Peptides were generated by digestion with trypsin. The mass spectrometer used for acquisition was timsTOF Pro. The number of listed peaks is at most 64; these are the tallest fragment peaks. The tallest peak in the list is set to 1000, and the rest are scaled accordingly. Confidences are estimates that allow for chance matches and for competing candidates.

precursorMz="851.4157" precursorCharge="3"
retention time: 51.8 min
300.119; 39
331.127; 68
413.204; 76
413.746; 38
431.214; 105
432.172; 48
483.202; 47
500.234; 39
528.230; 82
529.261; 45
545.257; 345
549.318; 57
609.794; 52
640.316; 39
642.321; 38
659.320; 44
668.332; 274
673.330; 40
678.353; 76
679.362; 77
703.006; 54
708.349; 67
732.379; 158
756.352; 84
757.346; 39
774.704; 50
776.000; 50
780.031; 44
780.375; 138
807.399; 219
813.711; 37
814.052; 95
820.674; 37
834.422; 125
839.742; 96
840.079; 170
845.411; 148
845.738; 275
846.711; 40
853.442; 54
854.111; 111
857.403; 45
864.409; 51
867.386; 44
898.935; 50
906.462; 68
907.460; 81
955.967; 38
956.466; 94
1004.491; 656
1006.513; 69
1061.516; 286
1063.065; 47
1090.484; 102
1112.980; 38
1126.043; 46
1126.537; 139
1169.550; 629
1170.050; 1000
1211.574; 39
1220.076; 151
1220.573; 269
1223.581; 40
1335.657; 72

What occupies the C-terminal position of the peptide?
Arginine, R.

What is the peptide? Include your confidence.
ITSENPNEGFKPSSGTVEELNFR 0.99

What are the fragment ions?
331.127 [int(SEN)]; 413.204 [b4-H2O]; 431.214 [b4]; 432.172 [int(TSEN)]; 528.230 [b5-NH3]; 529.261 [int(PSSGTV)]; 545.257 [b5]; 549.318 [y4]; 659.320 [y12-H2O++]; 668.332 [y12++]; 673.330 [int(PNEGFK)]; 678.353 [y5]; 732.379 [y13++]; 756.352 [b7]; 807.399 [y6]; 834.422 [y15++]; 845.411 [precursor-H2O+++]; 845.738 [precursor-NH3+++]; 864.409 [b17-H2O++]; 867.386 [b8-H2O]; 898.935 [y16++]; 906.462 [y7]; 955.967 [y17++]; 1004.491 [y18++]; 1061.516 [y19++]; 1126.043 [y20++]; 1169.550 [y21++]; 1170.050 [y21++ isotope]; 1211.574 [y22-NH3++]; 1220.076 [y22++]; 1220.573 [y22++ isotope]; 1335.657 [y12]

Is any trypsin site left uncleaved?
None were missed.

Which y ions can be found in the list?
y4, y5, y6, y7, y12, y13, y15, y16, y17, y18, y19, y20, y21 and y22.

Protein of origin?
Acetyl-CoA carboxylase (XAT740_LOCUS257, A0A813PB11, Adineta ricciae), residues 517 to 539; number of other genes with the same peptide: 2.